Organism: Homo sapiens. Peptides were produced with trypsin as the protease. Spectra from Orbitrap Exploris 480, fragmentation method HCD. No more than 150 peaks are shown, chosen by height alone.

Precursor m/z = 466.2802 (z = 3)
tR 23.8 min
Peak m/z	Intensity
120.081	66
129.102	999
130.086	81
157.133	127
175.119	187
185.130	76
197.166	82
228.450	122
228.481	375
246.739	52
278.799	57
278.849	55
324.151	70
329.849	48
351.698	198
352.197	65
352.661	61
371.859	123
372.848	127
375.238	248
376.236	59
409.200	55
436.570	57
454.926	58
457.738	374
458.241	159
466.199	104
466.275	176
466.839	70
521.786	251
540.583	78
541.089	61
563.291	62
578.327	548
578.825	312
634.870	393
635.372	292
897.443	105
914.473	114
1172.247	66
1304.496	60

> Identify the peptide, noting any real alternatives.
KLLKPDIERER
Confidence in the match: 99%
Runners-up: nothing close

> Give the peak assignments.
175.119 -> y1, 351.698 -> y5++, 352.197 -> y5++ isotope, 457.738 -> y7++, 458.241 -> y7++ isotope, 521.786 -> y8++, 578.327 -> y9++, 578.825 -> y9++ isotope, 634.870 -> y10++, 635.372 -> y10++ isotope, 897.443 -> y7-NH3, 914.473 -> y7

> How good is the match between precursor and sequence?
The theoretical m/z is 466.2805, which gives an error of -0.7 ppm.

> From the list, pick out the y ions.
y1, y5, y7, y8, y9 and y10.